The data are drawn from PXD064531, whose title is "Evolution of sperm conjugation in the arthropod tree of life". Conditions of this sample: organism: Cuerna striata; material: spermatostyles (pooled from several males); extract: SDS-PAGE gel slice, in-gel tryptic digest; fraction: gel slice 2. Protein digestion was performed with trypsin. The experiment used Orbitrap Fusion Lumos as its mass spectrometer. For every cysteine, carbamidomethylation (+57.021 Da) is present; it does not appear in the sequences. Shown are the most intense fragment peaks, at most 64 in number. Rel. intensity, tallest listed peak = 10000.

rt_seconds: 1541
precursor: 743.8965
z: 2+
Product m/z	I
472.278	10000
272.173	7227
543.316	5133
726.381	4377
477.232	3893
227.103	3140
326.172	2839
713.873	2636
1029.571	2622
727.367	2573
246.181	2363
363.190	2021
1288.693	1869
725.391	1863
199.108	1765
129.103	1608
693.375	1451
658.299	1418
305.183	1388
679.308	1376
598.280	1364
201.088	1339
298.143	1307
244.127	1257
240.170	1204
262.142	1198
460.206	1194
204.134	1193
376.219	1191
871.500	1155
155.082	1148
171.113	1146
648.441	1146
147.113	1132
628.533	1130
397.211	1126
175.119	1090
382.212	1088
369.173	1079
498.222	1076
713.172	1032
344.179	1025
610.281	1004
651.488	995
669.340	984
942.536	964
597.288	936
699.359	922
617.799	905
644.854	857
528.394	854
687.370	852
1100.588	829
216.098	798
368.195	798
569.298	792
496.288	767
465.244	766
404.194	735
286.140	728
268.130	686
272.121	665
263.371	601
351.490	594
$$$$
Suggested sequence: TPSTASAKPQAAATGK
Conf.: 0.99
Molecular formula: C62H107N19O23
Mass error: -0.2 ppm
Intensity explained: 31%
Bonds covered: 10 of 15
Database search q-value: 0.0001
Stretches of unproven order: T4-A5, K8-A12
Annotation: 147.113: y_1 | 204.134: y_2 | 305.183: y_3 | 376.219: y_4 | 871.500: y_9 | 942.536: y_10 | 1029.571: y_11 | 1288.693: y_14 | 644.854: y_14²⁺ | 693.375: y_15²⁺ | 199.108: b_2 | 286.140: b_3 | 129.103: y_1-H2O | 725.391: y_8-H2O | 268.130: b_3-H2O | 369.173: b_4-H2O | 598.280: b_7-H2O | 726.381: b_8-H2O | 727.367: b_8-NH3 | 171.113: a_2 | 244.127: int AAT | 368.195: int PQAA